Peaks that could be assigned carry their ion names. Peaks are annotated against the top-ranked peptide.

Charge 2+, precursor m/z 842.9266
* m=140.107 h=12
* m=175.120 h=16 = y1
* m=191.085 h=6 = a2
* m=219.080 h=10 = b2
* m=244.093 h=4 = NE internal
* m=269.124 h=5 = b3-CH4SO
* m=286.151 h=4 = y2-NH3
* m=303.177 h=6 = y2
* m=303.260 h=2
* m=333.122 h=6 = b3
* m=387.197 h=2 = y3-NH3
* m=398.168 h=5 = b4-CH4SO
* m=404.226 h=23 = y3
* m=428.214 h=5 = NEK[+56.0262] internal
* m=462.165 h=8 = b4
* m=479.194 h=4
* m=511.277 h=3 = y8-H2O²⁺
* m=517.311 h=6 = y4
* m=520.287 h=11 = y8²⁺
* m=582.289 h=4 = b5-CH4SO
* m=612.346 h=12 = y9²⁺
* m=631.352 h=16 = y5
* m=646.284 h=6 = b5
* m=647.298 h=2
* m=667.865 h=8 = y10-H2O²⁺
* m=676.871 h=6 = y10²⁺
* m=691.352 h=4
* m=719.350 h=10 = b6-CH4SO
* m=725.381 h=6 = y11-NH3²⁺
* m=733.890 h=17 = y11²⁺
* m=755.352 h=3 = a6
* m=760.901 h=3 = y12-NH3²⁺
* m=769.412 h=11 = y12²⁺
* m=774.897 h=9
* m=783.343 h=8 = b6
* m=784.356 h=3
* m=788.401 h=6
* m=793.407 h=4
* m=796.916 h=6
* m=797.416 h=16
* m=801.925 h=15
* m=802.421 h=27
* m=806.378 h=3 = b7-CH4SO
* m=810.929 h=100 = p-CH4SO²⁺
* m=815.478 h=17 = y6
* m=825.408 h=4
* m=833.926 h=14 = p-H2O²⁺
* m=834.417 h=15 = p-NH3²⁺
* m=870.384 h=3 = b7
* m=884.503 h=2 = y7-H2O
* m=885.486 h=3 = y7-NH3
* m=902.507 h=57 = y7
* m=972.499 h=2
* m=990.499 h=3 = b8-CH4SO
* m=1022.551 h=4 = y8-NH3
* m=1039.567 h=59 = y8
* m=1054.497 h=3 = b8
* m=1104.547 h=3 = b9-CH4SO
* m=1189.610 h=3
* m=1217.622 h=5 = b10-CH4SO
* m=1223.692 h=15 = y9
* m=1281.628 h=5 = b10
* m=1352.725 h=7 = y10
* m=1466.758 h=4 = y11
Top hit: M[+15.9949]ANEK[+56.0262]HSK[+56.0262]NITQR
Probability correct: 0.90
Lower-ranked matches: none close
Modified residues: oxidation on M1, propionylation on K5 and propionylation on K8
Chemical formula: C69H117N23O24S
Precursor error: +1.4 ppm
Share of listed intensity explained: 82%
Measured neutral mass: 1683.839 Da

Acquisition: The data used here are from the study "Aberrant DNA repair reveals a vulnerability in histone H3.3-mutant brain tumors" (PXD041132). The sample material stems from Homo sapiens. Digestion was done with trypsin. Fragmentation by HCD; spectra measured on Q Exactive HF.